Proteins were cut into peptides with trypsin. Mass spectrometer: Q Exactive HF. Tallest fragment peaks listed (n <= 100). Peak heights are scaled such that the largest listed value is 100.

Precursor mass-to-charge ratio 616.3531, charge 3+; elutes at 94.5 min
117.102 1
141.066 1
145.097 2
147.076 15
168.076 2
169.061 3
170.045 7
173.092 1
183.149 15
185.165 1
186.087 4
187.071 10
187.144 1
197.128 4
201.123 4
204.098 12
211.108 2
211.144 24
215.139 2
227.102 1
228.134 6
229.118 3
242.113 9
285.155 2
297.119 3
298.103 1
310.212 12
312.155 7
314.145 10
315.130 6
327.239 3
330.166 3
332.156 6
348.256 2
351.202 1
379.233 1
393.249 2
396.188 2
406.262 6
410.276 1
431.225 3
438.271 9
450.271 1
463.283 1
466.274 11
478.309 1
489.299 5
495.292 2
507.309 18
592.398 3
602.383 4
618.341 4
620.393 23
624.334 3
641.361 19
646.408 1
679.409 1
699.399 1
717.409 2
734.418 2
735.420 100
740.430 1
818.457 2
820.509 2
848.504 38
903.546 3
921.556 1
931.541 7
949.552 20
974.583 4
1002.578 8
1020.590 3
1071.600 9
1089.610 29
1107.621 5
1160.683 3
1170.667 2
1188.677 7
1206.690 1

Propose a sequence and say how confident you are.
[TMTpro]-TTIDLTASVPLVQGQ
Match probability: 0.99
Close rivals: none in contention

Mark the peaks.
735.420 -> b4, 848.504 -> b5, 1089.610 -> b8-H2O, 211.144 -> internal-PL, 620.393 -> b3, 949.552 -> b6, 641.361 -> y6, 507.309 -> b2, 183.149 -> internal-PL-CO, 147.076 -> y1, 204.098 -> y2, 310.212 -> internal-VPL, 187.071 -> y2-NH3, 314.145 -> y3-H2O, 438.271 -> internal-PLVQ, 1002.578 -> b7-H2O, 312.155 -> internal-TID-H2O, 931.541 -> b6-H2O, 1188.677 -> b9-H2O, 406.262 -> b1, 332.156 -> y3, 228.134 -> internal-VQ, 315.130 -> y3-NH3, 1107.621 -> b8, 489.299 -> b2-H2O, 201.123 -> internal-ID-CO, 602.383 -> b3-H2O, 197.128 -> internal-VP, 186.087 -> y2-H2O, 1020.590 -> b7, 592.398 -> a3, 229.118 -> internal-ID, 431.225 -> y4, 330.166 -> internal-TID, 624.334 -> y6-NH3, 820.509 -> a5, 215.139 -> internal-TI, 717.409 -> b4-H2O, 495.292 -> internal-PLVQG, 145.097 -> internal-TA-CO, 285.155 -> internal-VQG, 173.092 -> internal-TA, 187.144 -> internal-TI-CO, 921.556 -> a6, 740.430 -> y7, 1206.690 -> b9

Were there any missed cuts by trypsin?
There are none.

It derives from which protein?
Pyridoxal phosphate homeostasis protein (Plpbp, A0ABK0LN13), residues 283 to 297.

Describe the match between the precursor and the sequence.
+0.1 ppm, based on a calculated m/z of 616.3530.

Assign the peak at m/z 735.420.
The m/z 735.420 peak is b4, meaning the first 4 residues (TTID), charge 1+.